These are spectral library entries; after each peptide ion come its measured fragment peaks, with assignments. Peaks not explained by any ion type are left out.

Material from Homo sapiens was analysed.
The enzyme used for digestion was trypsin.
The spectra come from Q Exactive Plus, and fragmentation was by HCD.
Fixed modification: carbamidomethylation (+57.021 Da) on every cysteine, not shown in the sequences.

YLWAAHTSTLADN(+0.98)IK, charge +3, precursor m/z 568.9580
Masse 129.102, Int. 35 (y1-18)
Masse 130.085, Int. 18 (y1-17)
Masse 136.075, Int. 100 (Imm-Y)
Masse 147.112, Int. 35 (y1)
Masse 159.090, Int. 11 (Imm-W)
Masse 249.158, Int. 41 (a2)
Masse 260.195, Int. 29 (y2)
Masse 375.223, Int. 9 (y3)
Masse 561.288, Int. 7 (y5)
Masse 714.854, Int. 6 (y13^2)
Masse 862.446, Int. 8 (y8)
Masse 963.490, Int. 11 (y9)
How sure: 99%

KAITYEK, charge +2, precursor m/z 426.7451
Masse 74.061, Int. 10 (Imm-T)
Masse 84.045, Int. 6 (Imm-E-18)
Masse 84.081, Int. 100 (Imm-K-17)
Masse 86.097, Int. 38 (Imm-L/I)
Masse 101.107, Int. 7 (a1)
Masse 102.055, Int. 11 (Imm-E)
Masse 129.102, Int. 79 (y1-18)
Masse 130.086, Int. 18 (y1-17)
Masse 136.075, Int. 19 (Imm-Y)
Masse 147.112, Int. 37 (y1)
Masse 183.112, Int. 8 (b2-17)
Masse 258.144, Int. 8 (y2-18)
Masse 276.155, Int. 6 (y2)
Masse 439.218, Int. 9 (y3)
Masse 540.263, Int. 10 (y4)
Masse 653.350, Int. 9 (y5)
Masse 724.385, Int. 15 (y6)
How sure: 95%